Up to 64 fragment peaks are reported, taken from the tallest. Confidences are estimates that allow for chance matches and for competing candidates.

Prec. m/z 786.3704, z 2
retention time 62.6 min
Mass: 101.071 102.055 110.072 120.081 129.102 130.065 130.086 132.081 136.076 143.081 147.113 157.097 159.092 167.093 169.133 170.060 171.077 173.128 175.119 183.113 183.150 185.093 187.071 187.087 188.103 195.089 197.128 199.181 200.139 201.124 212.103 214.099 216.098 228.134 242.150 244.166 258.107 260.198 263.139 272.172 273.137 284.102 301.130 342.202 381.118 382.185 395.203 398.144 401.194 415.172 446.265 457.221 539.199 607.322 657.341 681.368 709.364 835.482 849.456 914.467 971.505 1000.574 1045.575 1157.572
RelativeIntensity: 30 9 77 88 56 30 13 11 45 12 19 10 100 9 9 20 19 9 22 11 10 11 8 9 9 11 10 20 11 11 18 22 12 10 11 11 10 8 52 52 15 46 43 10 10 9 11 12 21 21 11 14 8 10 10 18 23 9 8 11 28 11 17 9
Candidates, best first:
1. WNNWGGSLSIGHPF [high]
PTMs: none
Monoisotopic mass: 1570.7317 Da
Intensity explained: 46%
Protein's organism: Drosophila melanogaster
Neutral mass: 1570.726 Da
Residues the ladder does not order: W1-N2, G6-L8, S9-I10, G11-H12, P13-F14
Marked peaks:
263.139	y(2)+
457.221	y(4)+
657.341	y(6)+
914.467	y(9)+
971.505	y(10)+
1157.572	y(11)+
301.130	b(2)+
415.172	b(3)+
382.185	y(3)-H2O+
284.102	b(2)-NH3+
398.144	b(3)-NH3+
273.137	a(2)+
167.093	internal GH-CO
173.128	internal SL-CO
183.113	internal SL-H2O
195.089	internal GH
201.124	internal SL
395.203	internal SIGH
110.072	imm. H
120.081	imm. F
159.092	imm. W

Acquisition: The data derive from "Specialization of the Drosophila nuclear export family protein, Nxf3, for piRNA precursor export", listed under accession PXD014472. The specimen is from Drosophila melanogaster. Sample conditions: strain: w1118; material: ovary; genotype: wild type (control); time: 3-5 days old; treatment: Nxf3 immunoprecipitation; extract: anti-Nxf3 immunoprecipitate, on-bead trypsin digest. Digestion: trypsin. Acquisition details: instrument Q Exactive HF, fragmentation HCD.